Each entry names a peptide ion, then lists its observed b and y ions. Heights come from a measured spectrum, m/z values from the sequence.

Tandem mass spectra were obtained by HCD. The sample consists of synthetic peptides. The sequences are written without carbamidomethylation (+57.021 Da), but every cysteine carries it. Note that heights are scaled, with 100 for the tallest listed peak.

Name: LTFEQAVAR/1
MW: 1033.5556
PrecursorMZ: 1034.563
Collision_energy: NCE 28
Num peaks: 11
175.12 63 y1
246.16 10 y2
345.22 12 y3
416.26 11 y4
491.25 14 b4
544.32 100 y5
619.31 15 b5
690.35 45 b6
789.41 28 b7
820.43 6 y7
860.45 14 b8

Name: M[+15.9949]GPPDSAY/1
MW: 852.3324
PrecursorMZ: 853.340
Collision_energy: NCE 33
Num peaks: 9
205.06 9 b2
302.12 21 b3
340.15 2 y3
514.20 9 b5
552.23 11 y5
601.23 6 b6
649.28 100 y6
672.27 7 b7
706.30 5 y7

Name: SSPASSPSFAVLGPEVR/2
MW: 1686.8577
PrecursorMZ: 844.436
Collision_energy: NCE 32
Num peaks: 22
175.07 3 b2
175.12 4 y1
272.12 5 b3
274.19 9 y2
343.16 19 b4
430.19 2 b5
500.28 7 y4
517.23 2 b6
557.30 32 y5
586.33 5 y11^2+
629.84 1 y12^2+
670.39 24 y6
757.40 25 y15^2+
769.46 14 y7
840.49 17 y8
987.56 8 y9
1074.59 9 y10
1171.65 100 y11
1258.68 24 y12
1345.71 25 y13
1416.75 8 y14
1513.80 3 y15